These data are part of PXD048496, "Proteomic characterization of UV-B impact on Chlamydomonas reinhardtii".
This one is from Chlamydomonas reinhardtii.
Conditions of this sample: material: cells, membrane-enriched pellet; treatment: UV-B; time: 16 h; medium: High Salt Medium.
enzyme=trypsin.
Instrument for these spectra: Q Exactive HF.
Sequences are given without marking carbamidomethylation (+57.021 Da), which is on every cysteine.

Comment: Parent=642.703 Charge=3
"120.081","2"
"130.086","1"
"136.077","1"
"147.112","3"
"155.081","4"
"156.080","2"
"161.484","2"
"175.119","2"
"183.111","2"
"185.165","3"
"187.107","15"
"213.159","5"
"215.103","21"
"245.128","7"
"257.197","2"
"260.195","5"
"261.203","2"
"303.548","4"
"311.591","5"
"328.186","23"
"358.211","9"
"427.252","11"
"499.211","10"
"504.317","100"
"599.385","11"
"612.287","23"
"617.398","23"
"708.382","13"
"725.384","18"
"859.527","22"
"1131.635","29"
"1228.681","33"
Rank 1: DVLVVTAPGSGAEIIPFLK
Confidence: 99%
Matched intensity: 79%; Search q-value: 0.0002; Protein: ADP,ATP carrier protein (CHLRE_08g358526v5, A8JID6); Residues: 113-131; Organism: Chlamydomonas reinhardtii; Order not fixed by the main ion series: D1-V2, V5-A7, G9-A12, E13-I14, P16-F17
Ions assigned: 504.317 [y(4)], 1228.681 [y(12)], 1131.635 [y(11)], 617.398 [y(5)], 328.186 [b(3)], 859.527 [y(7)], 215.103 [b(2)], 187.107 [a(2)], 427.252 [b(4)], 499.211 [internal PGSGAE], 358.211 [internal IPF], 245.128 [internal PF], 213.159 [internal VL], 260.195 [y(2)], 155.081 [internal PG], 147.112 [y(1)], 185.165 [internal VL-CO], 120.081 [imm(F)], 130.086 [y(1)-NH3]